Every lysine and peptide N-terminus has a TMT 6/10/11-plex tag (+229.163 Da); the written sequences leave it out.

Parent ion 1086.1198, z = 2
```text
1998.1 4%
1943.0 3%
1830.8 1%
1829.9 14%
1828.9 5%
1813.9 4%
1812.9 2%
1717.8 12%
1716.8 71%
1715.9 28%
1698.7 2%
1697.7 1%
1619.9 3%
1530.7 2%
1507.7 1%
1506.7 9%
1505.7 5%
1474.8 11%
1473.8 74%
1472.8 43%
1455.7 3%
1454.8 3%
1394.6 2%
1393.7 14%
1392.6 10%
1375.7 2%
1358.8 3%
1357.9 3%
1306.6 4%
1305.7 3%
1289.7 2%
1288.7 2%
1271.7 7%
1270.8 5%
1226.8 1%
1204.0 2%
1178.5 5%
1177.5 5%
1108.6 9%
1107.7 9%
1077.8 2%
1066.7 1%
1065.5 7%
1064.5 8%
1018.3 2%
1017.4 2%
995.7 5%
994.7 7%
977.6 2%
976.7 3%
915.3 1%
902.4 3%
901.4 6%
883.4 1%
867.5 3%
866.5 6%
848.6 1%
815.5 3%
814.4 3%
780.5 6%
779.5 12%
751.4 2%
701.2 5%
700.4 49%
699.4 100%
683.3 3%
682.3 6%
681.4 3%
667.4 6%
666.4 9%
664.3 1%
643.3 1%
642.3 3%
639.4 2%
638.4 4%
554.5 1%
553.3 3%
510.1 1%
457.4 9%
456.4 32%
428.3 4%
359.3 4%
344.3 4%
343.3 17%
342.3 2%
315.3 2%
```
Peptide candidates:
- LLPILSQIYSDGPGEALR - 99%
Mods: only the fixed ones
Elemental formula: C96[13C]4H164N23[15N]O29
Calculated mass: 2170.2201 Da
Bond coverage: 13 of 17
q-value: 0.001
Organism: Homo sapiens
Precursor neutral mass: 2170.225 Da
Cleavage: one end was not made by the enzyme
Order not shown by the fragments: P13-E15, A16-R18
Fragment assignments:
ion	m/z
a1	315.3
b1	343.3
y3	359.3
a2	428.3
b2	456.4
b2 13C	457.4
b3	553.3
a4	638.4
y6	642.3
y6 13C	643.3
b4	666.4
y7-H2O	681.4
y7-NH3	682.3
y7-NH3 13C	683.3
y7	699.4
y7 13C	700.4
b5	779.5
b5 13C	780.5
y8	814.4
b6-H2O	848.6
b6	866.5
b6 13C	867.5
y9-H2O	883.4
y9	901.4
y9 13C	902.4
b7-H2O	976.7
b7	994.7
b7 13C	995.7
y10	1064.5
y10 13C	1065.5
b8	1107.7
y11	1177.5
b9	1270.8
y12-NH3	1288.7
y12-NH3 13C	1289.7
y12	1305.7
b10	1357.9
b10 13C	1358.8
y13-NH3	1375.7
y13	1392.6
b11-H2O	1454.8
b11-NH3	1455.7
b11	1472.8
y14	1505.7
y16	1715.9
b15	1812.9
y17	1828.9

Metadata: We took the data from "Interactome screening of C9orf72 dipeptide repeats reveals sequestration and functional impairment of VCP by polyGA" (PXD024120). Organism: Homo sapiens. Peptides were generated by digestion with trypsin. Acquisition: CID on Orbitrap Fusion Lumos. The fragment scans are low resolution (about ±0.5 m/z).